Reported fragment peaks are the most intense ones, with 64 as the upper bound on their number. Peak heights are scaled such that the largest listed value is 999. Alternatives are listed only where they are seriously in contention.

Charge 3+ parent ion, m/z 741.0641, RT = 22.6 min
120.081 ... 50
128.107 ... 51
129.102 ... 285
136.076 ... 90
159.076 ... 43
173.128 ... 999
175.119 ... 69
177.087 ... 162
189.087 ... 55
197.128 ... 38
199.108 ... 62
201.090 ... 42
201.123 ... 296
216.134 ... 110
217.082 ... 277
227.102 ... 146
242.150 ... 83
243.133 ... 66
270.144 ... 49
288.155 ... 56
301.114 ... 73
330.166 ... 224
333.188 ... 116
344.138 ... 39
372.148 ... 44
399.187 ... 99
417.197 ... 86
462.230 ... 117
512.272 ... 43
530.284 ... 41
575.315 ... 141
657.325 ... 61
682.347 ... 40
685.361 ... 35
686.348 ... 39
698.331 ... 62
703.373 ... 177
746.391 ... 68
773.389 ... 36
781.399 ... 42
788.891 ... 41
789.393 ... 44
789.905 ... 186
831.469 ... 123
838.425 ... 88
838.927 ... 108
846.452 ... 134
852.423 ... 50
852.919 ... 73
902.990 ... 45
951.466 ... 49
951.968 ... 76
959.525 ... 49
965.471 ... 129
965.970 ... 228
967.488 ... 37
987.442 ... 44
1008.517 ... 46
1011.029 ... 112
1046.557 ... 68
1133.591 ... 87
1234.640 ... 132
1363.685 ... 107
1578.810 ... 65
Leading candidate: TVSEIISKETSSQKQIESAR
Reliability: confident, 99%
Modified residues: none | Calculated monoisotopic mass: 2220.1598 Da | Precursor mass error: +4.8 ppm | Intensity explained: 67% | Bond coverage: 17 of 19 | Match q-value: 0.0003 | Measured neutral mass: 2220.170 Da
Ion assignments:
120.081 ... 50 "none"
128.107 ... 51 "none"
129.102 ... 285 "none"
136.076 ... 90 "none"
159.076 ... 43 "SA internal"
173.128 ... 999 "a2+"
175.119 ... 69 "y1+"
177.087 ... 162 "none"
189.087 ... 55 "TS internal"
197.128 ... 38 "none"
199.108 ... 62 "none"
201.090 ... 42 "none"
201.123 ... 296 "b2+"
216.134 ... 110 "SK internal"
217.082 ... 277 "SE internal"
227.102 ... 146 "none"
242.150 ... 83 "QI internal"
243.133 ... 66 "EI internal"
270.144 ... 49 "b3-H2O+"
288.155 ... 56 "b3+"
301.114 ... 73 "none"
330.166 ... 224 "SEI internal"
333.188 ... 116 "y3+"
344.138 ... 39 "none"
372.148 ... 44 "none"
399.187 ... 99 "b4-H2O+"
417.197 ... 86 "b4+"
462.230 ... 117 "y4+"
512.272 ... 43 "b5-H2O+"
530.284 ... 41 "b5+"
575.315 ... 141 "y5+"
657.325 ... 61 "none"
682.347 ... 40 "y12++"
685.361 ... 35 "y6-H2O+"
686.348 ... 39 "y6-NH3+"
698.331 ... 62 "none"
703.373 ... 177 "y6+"
746.391 ... 68 "y13++"
773.389 ... 36 "none"
781.399 ... 42 "y14-NH3++"
788.891 ... 41 "none"
789.393 ... 44 "none"
789.905 ... 186 "y14++"
831.469 ... 123 "y7+"
838.425 ... 88 "none"
838.927 ... 108 "none"
846.452 ... 134 "y15++"
852.423 ... 50 "none"
852.919 ... 73 "none"
902.990 ... 45 "y16++"
951.466 ... 49 "none"
951.968 ... 76 "none"
959.525 ... 49 "y8+"
965.471 ... 129 "none"
965.970 ... 228 "none"
967.488 ... 37 "none"
987.442 ... 44 "none"
1008.517 ... 46 "none"
1011.029 ... 112 "y18++"
1046.557 ... 68 "y9+"
1133.591 ... 87 "y10+"
1234.640 ... 132 "y11+"
1363.685 ... 107 "y12+"
1578.810 ... 65 "y14+"

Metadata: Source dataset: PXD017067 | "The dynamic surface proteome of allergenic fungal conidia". The sample: organism: Alternaria alternata; material: resting conidia. The sample was digested using trypsin. Run on Q Exactive.